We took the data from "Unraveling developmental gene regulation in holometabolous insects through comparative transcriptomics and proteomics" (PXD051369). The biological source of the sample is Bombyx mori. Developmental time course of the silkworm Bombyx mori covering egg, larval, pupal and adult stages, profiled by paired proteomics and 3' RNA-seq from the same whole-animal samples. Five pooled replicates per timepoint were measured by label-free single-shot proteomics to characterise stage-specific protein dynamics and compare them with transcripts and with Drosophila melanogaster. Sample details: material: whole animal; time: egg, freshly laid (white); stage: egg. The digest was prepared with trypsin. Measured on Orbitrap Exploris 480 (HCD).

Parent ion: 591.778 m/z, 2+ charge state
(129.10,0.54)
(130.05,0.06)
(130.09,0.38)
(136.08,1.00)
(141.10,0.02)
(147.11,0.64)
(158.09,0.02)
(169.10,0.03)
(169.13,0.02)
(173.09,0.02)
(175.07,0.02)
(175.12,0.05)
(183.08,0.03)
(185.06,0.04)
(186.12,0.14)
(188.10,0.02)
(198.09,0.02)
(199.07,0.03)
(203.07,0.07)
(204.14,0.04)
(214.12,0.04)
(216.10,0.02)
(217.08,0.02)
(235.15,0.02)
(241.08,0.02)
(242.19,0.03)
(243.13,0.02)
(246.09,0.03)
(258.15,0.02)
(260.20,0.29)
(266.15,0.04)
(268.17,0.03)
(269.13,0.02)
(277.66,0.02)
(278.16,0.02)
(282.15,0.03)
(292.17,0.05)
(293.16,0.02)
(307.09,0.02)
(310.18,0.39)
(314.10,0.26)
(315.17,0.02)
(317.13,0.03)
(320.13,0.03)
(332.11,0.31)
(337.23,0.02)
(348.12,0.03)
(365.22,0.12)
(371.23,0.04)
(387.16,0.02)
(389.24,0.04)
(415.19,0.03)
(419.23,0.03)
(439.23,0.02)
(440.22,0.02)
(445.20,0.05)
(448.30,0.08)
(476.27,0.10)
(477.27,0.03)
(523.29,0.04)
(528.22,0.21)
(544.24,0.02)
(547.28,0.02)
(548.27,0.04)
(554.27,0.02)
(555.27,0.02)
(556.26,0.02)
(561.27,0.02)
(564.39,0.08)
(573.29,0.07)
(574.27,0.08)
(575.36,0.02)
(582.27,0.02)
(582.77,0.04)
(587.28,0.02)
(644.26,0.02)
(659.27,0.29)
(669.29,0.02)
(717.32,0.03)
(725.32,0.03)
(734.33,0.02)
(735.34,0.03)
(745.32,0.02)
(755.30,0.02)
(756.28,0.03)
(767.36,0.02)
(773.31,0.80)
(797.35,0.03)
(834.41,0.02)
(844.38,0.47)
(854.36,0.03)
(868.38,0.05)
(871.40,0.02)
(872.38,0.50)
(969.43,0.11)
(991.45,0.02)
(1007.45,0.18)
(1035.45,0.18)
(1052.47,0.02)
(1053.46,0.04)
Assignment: NVTAQDDTYR
Match confidence: 0.98
Formula: C48H75N15O20
Theoretical neutral mass: 1181.5313 Da
Explained intensity: 17%
Bond coverage: 7 of 9
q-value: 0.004
Order taken from the database: N1-V2, T8-Y9
Ion assignments: imm Y 136.08 | y1-17 158.09 | y1 175.12 | a2 186.12 | b2 214.12 | b3 315.17 | y3 439.23 | y4 554.27 | p-18^2 582.77 | y5 669.29 | y6 797.35 | y7 868.38 | y8 969.43